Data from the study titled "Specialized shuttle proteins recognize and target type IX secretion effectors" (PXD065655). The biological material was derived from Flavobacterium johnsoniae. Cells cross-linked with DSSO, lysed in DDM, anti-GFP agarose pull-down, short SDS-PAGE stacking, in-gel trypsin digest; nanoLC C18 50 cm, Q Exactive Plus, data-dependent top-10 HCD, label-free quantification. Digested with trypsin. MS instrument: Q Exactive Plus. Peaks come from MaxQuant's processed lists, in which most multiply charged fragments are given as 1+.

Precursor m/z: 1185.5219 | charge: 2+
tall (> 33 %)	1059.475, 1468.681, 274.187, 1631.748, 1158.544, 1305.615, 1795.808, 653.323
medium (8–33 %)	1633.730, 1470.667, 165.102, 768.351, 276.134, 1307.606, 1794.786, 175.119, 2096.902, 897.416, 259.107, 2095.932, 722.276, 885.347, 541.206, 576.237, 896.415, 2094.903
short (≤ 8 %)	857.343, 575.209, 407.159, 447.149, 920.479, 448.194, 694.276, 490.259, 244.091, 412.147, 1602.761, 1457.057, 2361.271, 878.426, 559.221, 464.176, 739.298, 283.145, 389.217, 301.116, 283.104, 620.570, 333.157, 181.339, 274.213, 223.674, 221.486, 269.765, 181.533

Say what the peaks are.
175.119 [y(1)]; 274.187 [y(2)]; 389.217 [y(3)]; 490.259 [y(4)]; 653.323 [y(5)]; 768.351 [y(6)]; 896.415 [y(7)]; 1059.475 [y(8)]; 1158.544 [y(9)]; 1305.615 [y(10)]; 1468.681 [y(11)]; 1631.748 [y(12)]; 1794.786 [y(13)]; 2094.903 [y(16)]; 276.134 [b(2)]; 333.157 [b(3)]; 576.237 [b(5)]; 739.298 [b(6)]; 259.107 [b(2)-NH3]; 559.221 [b(5)-NH3]; 722.276 [b(6)-NH3]; 885.347 [b(7)-NH3]; 244.091 [internal NE]; 283.104 [internal GNE-H2O]; 301.116 [internal GNE]; 407.159 [internal NEY]; 464.176 [internal GNEY]; 897.416 [y(7) 13C]

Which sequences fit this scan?
FQGNEYYYFVYQDYTDVR (99%)